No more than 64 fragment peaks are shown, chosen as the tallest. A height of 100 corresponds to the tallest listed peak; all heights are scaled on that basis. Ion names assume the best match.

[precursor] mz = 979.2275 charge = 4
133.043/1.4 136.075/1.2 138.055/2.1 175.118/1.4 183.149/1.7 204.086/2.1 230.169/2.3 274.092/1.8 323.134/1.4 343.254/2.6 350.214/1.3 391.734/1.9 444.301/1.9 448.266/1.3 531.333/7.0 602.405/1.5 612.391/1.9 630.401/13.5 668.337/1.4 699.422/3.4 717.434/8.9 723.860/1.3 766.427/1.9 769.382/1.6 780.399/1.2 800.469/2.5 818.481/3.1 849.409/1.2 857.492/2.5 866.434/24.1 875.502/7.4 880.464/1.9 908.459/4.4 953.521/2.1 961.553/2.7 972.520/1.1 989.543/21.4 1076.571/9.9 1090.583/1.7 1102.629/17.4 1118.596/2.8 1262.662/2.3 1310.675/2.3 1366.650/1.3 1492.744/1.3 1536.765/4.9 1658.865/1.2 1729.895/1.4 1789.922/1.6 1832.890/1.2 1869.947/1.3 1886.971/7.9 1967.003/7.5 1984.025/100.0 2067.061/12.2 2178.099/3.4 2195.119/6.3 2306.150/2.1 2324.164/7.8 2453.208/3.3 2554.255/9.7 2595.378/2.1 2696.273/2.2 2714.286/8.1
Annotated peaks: {"175.118": "y1+", "668.337": "y5+", "769.382": "y6+", "866.434": "y7+", "1076.571": "y9+", "1310.675": "y11+", "1536.765": "y13+", "1789.922": "y15+", "1886.971": "y16+", "1984.025": "y17+", "343.254": "b1+", "444.301": "b2+", "531.333": "b3+", "630.401": "b4+", "717.434": "b5+", "818.481": "b6+", "875.502": "b7+", "989.543": "b8+", "1102.629": "b9+", "1262.662": "b10+", "1492.744": "b12+", "849.409": "y7-NH3+", "1869.947": "y16-NH3+", "1967.003": "y17-NH3+", "2067.061": "y18-H3PO4+", "2195.119": "y19-H3PO4+", "2324.164": "y20-H3PO4+", "2453.208": "y21-H3PO4+", "2554.255": "y22-H3PO4+", "2714.286": "y23-H3PO4+", "612.391": "b4-H2O+", "699.422": "b5-H2O+", "800.469": "b6-H2O+", "857.492": "b7-H2O+", "972.520": "b8-NH3+", "1832.890": "b15-H3PO4+", "602.405": "a4+", "961.553": "a8+", "448.266": "internal-PPPR", "133.043": "C(cam) immonium", "136.075": "Y immonium", "230.169": "intact tag"}
Candidates:
1. (tmt)-ITSVSTGNLC(cam)TEEQT(ph)PPPRPEAYPIPTQTYTR (very strong, 98%)
Modified residues: a TMT 6/10/11-plex tag on the N-terminus, carbamidomethylation on C10 and phosphorylation on T15 | Theoretical neutral mass: 3912.8808 Da | Precursor error: +0.0 ppm | Share of listed intensity explained: 88% | Cleavages seen: 21 of 31 | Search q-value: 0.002 | Species: Homo sapiens

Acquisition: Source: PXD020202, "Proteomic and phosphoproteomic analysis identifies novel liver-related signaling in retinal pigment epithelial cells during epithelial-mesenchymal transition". Species of origin: Homo sapiens. Experimental condition: strain: hiPSC-derived retinal pigment epithelium (from IMR-90 fibroblast iPSCs); material: cells. Digestion was done with trypsin. Recorded on Q Exactive. Fragment m/z values are singly charged equivalents where a charge could be assigned, and as recorded otherwise.